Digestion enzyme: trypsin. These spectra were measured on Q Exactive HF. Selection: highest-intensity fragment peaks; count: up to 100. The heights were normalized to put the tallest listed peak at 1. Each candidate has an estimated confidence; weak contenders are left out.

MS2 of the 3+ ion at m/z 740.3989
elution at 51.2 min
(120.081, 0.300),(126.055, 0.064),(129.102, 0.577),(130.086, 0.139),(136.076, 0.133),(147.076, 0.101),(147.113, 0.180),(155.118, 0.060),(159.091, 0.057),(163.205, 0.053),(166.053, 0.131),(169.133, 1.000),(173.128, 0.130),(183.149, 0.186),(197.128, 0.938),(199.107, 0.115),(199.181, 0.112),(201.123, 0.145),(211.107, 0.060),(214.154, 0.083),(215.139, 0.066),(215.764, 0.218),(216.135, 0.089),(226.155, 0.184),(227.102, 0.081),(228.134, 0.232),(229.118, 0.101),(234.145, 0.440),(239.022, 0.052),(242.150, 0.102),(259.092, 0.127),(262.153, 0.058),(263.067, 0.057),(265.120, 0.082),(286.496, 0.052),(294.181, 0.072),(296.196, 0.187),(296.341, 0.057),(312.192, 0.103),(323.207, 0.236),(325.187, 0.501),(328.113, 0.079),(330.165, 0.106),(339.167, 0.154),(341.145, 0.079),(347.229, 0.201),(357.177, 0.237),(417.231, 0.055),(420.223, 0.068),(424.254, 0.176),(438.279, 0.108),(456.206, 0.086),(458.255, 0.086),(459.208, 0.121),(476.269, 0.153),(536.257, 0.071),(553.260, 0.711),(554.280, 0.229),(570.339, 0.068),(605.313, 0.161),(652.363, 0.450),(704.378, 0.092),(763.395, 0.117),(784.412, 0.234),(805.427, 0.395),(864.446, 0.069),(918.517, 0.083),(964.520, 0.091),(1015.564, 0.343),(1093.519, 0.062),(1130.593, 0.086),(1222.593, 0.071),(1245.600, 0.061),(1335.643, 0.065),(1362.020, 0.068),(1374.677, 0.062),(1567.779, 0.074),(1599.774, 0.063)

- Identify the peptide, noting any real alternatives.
  VPVQLDPPKDDPITVEELSK
Estimated probability: 99%

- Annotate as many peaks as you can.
  129.102 → y(1)-H2O
130.086 → y(1)-NH3
147.113 → y(1)
169.133 → a(2)
173.128 → TV-CO internal
197.128 → b(2)
201.123 → TV internal
214.154 → QL-CO internal
215.139 → IT internal
216.135 → y(2)-H2O
226.155 → PK internal
228.134 → VQ internal
229.118 → LD internal
234.145 → y(2)
242.150 → QL internal
259.092 → EE internal
294.181 → PIT-H2O internal
296.196 → b(3)
312.192 → PIT internal
323.207 → PPK internal
325.187 → PVQ internal
328.113 → DDP internal
330.165 → TVE internal
347.229 → y(3)
357.177 → QLD internal
424.254 → b(4)
456.206 → PKDD internal
458.255 → y(4)-H2O
459.208 → TVEE internal
476.269 → y(4)
553.260 → PPKDD internal
605.313 → y(5)
652.363 → b(6)
704.378 → y(6)
784.412 → y(14)^2
805.427 → y(7)
918.517 → y(8)
1015.564 → y(9)
1130.593 → y(10)

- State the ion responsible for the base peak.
  m/z 169.133 corresponds to a(2), i.e. the first 2 residues (VP), charge 1+, minus CO.

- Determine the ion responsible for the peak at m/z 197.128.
  That peak, m/z 197.128, is b(2): the first 2 residues (VP), charge 1+.